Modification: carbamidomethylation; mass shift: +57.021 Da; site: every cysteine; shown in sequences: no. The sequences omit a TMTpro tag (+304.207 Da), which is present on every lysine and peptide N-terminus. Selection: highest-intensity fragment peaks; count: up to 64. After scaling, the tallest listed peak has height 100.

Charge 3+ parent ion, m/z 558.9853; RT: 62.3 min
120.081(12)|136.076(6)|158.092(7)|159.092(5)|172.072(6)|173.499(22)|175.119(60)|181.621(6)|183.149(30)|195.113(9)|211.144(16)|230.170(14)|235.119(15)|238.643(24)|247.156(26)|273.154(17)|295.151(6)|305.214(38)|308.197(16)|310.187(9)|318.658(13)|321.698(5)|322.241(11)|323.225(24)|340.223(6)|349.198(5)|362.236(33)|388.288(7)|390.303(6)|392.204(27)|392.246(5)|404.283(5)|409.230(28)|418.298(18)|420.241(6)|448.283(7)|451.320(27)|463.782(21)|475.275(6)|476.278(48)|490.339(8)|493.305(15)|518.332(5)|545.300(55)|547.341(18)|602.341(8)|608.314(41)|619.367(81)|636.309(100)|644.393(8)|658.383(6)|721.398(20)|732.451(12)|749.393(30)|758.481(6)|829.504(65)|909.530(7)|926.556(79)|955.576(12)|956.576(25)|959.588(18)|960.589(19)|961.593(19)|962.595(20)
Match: GNCLPPLPLPHR
ID confidence: 0.99
Theoretical neutral mass: 1673.9360 Da | Precursor error: -1.2 ppm | Bond coverage: 9 of 11 | From protein: Large ribosomal subunit protein bL17m (Mrpl17, Q6PDW6) | Taxon: Rattus norvegicus | Neutral mass: 1673.934 Da | Order not fixed by the main ion series: P8-L9, P10-H11
Fragment ions:
120.081(12) = none|136.076(6) = none|158.092(7) = y1-NH3+|159.092(5) = none|172.072(6) = none|173.499(22) = none|175.119(60) = y1+|181.621(6) = none|183.149(30) = int(LP-CO)|195.113(9) = int(PP)|211.144(16) = int(LP)|230.170(14) = none|235.119(15) = int(PH)|238.643(24) = none|247.156(26) = none|273.154(17) = none|295.151(6) = y2-NH3+|305.214(38) = intact tag|308.197(16) = int(LPP)|310.187(9) = y5++|318.658(13) = none|321.698(5) = none|322.241(11) = none|323.225(24) = none|340.223(6) = none|349.198(5) = none|362.236(33) = b1+|388.288(7) = none|390.303(6) = none|392.204(27) = y3-NH3+|392.246(5) = none|404.283(5) = none|409.230(28) = y3+|418.298(18) = none|420.241(6) = none|448.283(7) = a2+|451.320(27) = none|463.782(21) = y8++|475.275(6) = none|476.278(48) = b2+|490.339(8) = none|493.305(15) = none|518.332(5) = int(PPLPL)|545.300(55) = none|547.341(18) = none|602.341(8) = y5-NH3+|608.314(41) = a3+|619.367(81) = y5+|636.309(100) = b3+|644.393(8) = none|658.383(6) = none|721.398(20) = a4+|732.451(12) = y6+|749.393(30) = b4+|758.481(6) = none|829.504(65) = y7+|909.530(7) = y8-NH3+|926.556(79) = y8+|955.576(12) = none|956.576(25) = none|959.588(18) = none|960.589(19) = none|961.593(19) = none|962.595(20) = none

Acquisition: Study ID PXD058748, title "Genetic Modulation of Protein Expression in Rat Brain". The sample was taken from Rattus norvegicus. Sample details: material: whole brain. Proteins were proteolysed with trypsin. Spectra from Orbitrap Fusion, fragmentation method HCD.